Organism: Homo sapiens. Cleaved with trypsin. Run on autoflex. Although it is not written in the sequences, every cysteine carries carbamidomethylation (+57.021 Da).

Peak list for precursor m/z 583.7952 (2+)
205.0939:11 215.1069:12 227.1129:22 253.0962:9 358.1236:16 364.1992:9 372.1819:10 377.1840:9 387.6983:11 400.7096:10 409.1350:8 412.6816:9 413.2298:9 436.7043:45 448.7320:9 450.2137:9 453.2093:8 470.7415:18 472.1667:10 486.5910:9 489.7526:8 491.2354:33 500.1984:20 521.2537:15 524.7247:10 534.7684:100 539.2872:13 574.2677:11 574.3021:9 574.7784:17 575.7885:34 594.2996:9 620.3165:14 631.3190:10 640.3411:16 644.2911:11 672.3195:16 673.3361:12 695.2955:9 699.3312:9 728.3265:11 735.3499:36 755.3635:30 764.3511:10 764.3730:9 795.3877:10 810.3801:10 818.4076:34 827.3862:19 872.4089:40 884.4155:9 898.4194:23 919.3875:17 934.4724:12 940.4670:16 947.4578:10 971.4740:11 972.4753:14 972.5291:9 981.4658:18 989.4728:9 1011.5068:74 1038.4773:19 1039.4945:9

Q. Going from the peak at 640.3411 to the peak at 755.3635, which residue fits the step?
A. Delta = 115.0224; match: aspartate (D) (residue mass 115.0269).

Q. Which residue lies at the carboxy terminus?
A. Histidine, i.e. H.

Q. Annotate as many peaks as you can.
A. 227.11: y2, 539.29: y5, 640.34: y6, 755.36: y7, 884.42: y8, 981.47: y9, 491.24: y9++, 1038.48: y10, 699.33: b7, 827.39: b8, 940.47: b9, 470.74: b9++, 1011.51: b10, 574.78: prec-H2O++

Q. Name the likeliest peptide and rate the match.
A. KGPEDTAQLAH
Assignment confidence: confident
Other contenders: none in contention

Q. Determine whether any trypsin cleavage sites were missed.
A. The sequence shows 1: after K1.

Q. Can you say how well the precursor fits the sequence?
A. The calculated value is m/z 583.7937, and the resulting error is +2.7 ppm.

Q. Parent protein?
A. Syntaxin-binding protein 2 (STXBP2, Q15833), residues 193 to 203.